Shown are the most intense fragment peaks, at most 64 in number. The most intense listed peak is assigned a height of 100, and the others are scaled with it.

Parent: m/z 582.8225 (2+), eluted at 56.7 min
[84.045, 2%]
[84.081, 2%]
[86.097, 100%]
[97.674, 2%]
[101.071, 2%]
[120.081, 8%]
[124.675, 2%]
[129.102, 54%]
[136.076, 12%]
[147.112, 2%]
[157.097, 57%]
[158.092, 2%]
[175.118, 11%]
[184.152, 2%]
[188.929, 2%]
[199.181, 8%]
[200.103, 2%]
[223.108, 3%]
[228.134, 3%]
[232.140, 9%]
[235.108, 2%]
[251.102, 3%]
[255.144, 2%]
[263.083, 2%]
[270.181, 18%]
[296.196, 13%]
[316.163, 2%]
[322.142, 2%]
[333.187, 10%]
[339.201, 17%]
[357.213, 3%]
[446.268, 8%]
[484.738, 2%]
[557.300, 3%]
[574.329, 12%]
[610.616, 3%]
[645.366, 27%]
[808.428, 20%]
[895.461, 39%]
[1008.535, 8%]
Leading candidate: (+43.01)-LISYAQLTGR (0.99)
Mods: carbamylation on the N-terminus
Calculated mass: 1163.6299 Da
Error: +0.5 ppm
Share of listed intensity explained: 87%
Taxon: Homo sapiens
Ions assigned: 84.05 is Q-NH3 immonium, 86.10 is L/I immonium, 101.07 is Q immonium, 129.10 is a_1, 136.08 is Y immonium, 157.10 is b_1, 158.09 is y_1-NH3, 175.12 is y_1, 200.10 is int(AQ), 223.11 is int(SY-CO), 232.14 is y_2, 235.11 is int(YA), 251.10 is int(SY), 270.18 is b_2, 316.16 is y_3-NH3, 333.19 is y_3, 339.20 is b_3-H2O, 357.21 is b_3, 446.27 is y_4, 557.30 is y_5-NH3, 574.33 is y_5, 645.37 is y_6, 808.43 is y_7, 895.46 is y_8

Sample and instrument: The sample is from Homo sapiens. Conditions of this sample: material: lung tissue; clinical group: lung squamous cell carcinoma tumor; method: label-free LC-MS/MS, Q Exactive, basic reversed-phase fractionation; fraction: bRPLC fraction 07. The peptides result from digestion with trypsin. Method used for fragmentation: HCD.